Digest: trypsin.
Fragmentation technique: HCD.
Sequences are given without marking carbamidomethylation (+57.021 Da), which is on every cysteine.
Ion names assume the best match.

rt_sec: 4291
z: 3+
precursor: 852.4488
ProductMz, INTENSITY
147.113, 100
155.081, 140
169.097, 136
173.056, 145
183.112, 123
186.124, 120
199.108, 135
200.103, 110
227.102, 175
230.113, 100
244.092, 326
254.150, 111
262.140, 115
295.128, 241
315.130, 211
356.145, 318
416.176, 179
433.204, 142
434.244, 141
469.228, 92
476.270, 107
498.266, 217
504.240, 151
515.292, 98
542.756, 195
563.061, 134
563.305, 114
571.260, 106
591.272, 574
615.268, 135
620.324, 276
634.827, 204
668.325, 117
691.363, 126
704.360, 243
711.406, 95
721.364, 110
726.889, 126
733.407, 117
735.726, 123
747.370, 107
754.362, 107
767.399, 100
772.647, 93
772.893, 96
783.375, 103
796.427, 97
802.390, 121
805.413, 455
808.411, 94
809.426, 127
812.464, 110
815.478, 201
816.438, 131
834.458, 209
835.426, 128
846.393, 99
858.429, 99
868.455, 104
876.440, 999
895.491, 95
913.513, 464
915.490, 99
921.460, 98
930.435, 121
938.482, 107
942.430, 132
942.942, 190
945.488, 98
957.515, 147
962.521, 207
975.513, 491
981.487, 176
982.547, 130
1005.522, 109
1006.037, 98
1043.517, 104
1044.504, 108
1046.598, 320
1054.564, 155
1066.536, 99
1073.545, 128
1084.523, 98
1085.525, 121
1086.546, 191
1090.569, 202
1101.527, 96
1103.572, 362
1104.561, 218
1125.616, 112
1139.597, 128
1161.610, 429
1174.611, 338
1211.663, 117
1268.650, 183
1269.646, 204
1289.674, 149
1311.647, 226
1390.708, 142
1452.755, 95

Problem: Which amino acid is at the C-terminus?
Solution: That is lysine (K).

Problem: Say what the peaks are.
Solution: 147.113 = y1, 262.140 = y2, 433.204 = y4, 504.240 = y5, 591.272 = y6, 704.360 = y7, 805.413 = y8, 876.440 = y9, 975.513 = y10, 1103.572 = y11, 1174.611 = y12, 515.292 = b4, 711.406 = b6, 812.464 = b7, 913.513 = b8, 1139.597 = b10, 1268.650 = b11, 634.827 = b11++, 691.363 = b12++, 1452.755 = b13, 726.889 = b13++, 416.176 = y4-NH3, 858.429 = y9-H2O, 957.515 = y10-H2O, 1086.546 = y11-NH3, 498.266 = b4-NH3, 895.491 = b8-H2O, 356.145 = int. PEE, 469.228 = int. PEEI, 668.325 = int. PEEIAQ, 1269.646 = b11 isotope

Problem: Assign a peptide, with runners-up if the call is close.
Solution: [Carbamyl]-KQSKPVTTPEEIAQVATISANGDK
Confidence in the match: almost certain

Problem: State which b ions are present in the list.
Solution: b4, b6, b7, b8, b10, b11, b12 and b13.

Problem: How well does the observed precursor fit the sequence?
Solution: The m/z should be 852.4486 in theory, so the error is +0.3 ppm.

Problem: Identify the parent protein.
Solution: 60 kDa heat shock protein, mitochondrial (HSPD1, P10809), residues 157 to 180.